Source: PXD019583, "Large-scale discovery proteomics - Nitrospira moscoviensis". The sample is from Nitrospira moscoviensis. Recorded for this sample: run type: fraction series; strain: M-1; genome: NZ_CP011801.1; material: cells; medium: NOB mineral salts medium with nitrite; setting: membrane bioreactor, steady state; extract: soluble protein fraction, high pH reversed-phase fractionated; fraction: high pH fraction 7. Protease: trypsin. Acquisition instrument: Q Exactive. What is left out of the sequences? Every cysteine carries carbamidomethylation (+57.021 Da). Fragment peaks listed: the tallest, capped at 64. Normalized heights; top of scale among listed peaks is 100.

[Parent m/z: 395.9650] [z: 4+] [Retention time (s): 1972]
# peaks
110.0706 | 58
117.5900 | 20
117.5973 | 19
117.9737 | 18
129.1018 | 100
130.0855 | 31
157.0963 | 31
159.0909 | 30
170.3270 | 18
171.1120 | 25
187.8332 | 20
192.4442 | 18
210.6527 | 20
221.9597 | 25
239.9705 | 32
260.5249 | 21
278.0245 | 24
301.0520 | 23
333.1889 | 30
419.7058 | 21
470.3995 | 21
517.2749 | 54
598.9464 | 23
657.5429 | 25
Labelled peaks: {"110.0706": "H immonium", "129.1018": "y1-H2O", "130.0855": "y1-NH3", "159.0909": "W immonium", "171.1120": "b2", "333.1889": "y2", "517.2749": "y4"}
Likeliest peptide: IGVAAHHAGHLPSWK - 60%